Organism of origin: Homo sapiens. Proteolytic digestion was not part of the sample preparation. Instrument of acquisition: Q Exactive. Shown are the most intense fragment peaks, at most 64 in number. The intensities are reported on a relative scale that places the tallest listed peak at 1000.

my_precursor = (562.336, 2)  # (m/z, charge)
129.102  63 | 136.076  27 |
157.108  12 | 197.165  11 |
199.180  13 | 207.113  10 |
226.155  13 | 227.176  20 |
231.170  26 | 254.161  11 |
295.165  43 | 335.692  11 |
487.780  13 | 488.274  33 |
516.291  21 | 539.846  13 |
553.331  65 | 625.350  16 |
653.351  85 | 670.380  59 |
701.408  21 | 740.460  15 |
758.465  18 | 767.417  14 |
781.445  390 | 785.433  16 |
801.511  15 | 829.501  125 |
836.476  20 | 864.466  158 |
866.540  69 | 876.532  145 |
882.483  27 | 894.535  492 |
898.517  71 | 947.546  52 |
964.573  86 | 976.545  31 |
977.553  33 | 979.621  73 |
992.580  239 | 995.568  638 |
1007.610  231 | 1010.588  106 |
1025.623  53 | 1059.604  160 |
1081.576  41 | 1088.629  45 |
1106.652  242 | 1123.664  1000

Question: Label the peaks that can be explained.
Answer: 136.076 imm(Y), 226.155 b2, 295.165 y2, 487.780 b8-H2O^2, 488.274 b8-NH3^2, 553.331 parent-H2O^2, 701.408 PTRKFA internal, 740.460 b6-H2O, 758.465 b6, 801.511 a7, 829.501 b7, 898.517 y7, 977.553 y8-H2O, 995.568 y8, 1123.664 parent

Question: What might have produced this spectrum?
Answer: KPTRKFAYL
Posterior probability: 99%

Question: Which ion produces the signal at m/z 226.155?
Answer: Assignment for m/z 226.155: b2, i.e. the first 2 residues (KP), charge 1+.